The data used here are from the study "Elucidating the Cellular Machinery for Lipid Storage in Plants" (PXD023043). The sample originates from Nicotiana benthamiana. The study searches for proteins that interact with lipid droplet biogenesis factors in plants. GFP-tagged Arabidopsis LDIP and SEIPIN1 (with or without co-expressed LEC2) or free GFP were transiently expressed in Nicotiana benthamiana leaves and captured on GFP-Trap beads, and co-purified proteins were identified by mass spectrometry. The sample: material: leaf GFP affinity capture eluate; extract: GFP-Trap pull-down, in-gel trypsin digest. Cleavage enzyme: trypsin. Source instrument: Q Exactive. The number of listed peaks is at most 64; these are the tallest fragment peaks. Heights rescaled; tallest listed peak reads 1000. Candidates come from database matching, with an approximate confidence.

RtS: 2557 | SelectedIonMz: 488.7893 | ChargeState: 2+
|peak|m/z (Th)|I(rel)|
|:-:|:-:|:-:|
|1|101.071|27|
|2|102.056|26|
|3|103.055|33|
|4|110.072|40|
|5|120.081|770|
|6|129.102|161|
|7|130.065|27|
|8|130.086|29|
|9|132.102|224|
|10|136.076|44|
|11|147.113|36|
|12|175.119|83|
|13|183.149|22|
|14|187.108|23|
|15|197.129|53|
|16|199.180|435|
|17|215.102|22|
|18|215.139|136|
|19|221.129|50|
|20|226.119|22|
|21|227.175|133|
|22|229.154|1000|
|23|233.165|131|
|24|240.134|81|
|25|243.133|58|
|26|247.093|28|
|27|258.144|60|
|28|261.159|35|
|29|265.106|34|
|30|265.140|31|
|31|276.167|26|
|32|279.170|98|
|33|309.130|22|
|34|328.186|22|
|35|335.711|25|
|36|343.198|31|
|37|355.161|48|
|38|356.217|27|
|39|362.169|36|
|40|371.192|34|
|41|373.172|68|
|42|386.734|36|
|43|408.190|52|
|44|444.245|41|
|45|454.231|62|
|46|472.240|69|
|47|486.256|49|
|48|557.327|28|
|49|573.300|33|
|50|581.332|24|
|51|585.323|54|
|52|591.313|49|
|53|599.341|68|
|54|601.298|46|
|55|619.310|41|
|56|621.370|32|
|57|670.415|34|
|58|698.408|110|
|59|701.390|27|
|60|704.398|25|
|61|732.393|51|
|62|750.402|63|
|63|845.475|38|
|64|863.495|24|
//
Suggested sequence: LLEKDVFL, very high
Chemical formula: C47H77N9O13 | Monoisotopic mass: 975.5641 Da | Precursor mass error: -0.0 ppm | Intensity explained: 46% | Bond coverage: 6 of 7 | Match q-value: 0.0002 | Neutral mass: 975.564 Da | Residues whose order the peaks leave open: K4-D5
Assignments:
* 102.056 = imm E
* 120.081 = imm F
* 132.102 = y1
* 199.180 = a2
* 227.175 = b2
* 261.159 = y2-H2O
* 279.170 = y2
* 343.198 = int KDV
* 355.161 = int EKD-H2O
* 356.217 = b3
* 362.169 = int DVF
* 373.172 = int EKD
* 472.240 = int EKDV
* 486.256 = int LEKD
* 581.332 = b5-H2O
* 599.341 = b5
* 670.415 = a6
* 698.408 = b6
* 732.393 = y6-H2O
* 750.402 = y6
* 845.475 = b7
* 863.495 = y7